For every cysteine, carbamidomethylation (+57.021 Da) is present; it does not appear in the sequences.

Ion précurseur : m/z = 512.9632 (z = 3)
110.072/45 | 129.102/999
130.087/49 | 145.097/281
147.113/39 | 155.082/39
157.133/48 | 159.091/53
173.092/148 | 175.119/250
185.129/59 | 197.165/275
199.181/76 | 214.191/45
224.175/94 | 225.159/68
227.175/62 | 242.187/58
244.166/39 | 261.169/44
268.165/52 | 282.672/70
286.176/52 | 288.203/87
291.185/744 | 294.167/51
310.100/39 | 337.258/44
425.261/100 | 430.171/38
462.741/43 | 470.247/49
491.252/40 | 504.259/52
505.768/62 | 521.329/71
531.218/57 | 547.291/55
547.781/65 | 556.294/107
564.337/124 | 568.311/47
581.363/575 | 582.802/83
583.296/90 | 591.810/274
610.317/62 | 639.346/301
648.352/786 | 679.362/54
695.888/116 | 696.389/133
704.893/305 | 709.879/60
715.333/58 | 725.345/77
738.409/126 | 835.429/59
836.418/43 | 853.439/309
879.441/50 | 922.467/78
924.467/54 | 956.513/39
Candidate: KILATAGWDHRIR
Chance of being right: 99%
Elemental formula: C69H113N23O17 | Monoisotopic mass: 1535.8685 Da | Source protein: Guanine nucleotide-binding protein subunit beta-like protein 1 (GNB1L, Q9BYB4) | Location: 266-278 | Organism: Homo sapiens | Observed mass: 1535.868 Da | Stretches of unproven order: G7-W8
Peak assignments: H immonium (110.072), AT-CO internal (145.097), AT-H2O internal (155.082), LA-CO internal (157.133), W immonium (159.091), AT internal (173.092), y1 (175.119), LA internal (185.129), IL-CO internal (199.181), a2 (214.191), b2-H2O (224.175), b2-NH3 (225.159), IL internal (227.175), b2 (242.187), LAT-H2O internal (268.165), y4-NH3 2+ (282.672), LAT internal (286.176), y2 (288.203), y4 2+ (291.185), HR internal (294.167), b3-H2O (337.258), AGWD internal (430.171), y7 2+ (470.247), y8 2+ (505.768), b10 2+ (547.291), y9-NH3 2+ (547.781), y9 2+ (556.294), y4-NH3 (564.337), y4 (581.363), y10-H2O 2+ (582.802), y10-NH3 2+ (583.296), y10 2+ (591.810), y11-H2O 2+ (639.346), y11 2+ (648.352), y5-NH3 (679.362), y12-H2O 2+ (695.888), y5 (696.389), y12 2+ (704.893), y7-NH3 (922.467), b9 (956.513)

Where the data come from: The sample under study is from Homo sapiens. The proteins had been digested by trypsin. Dissociation method: HCD.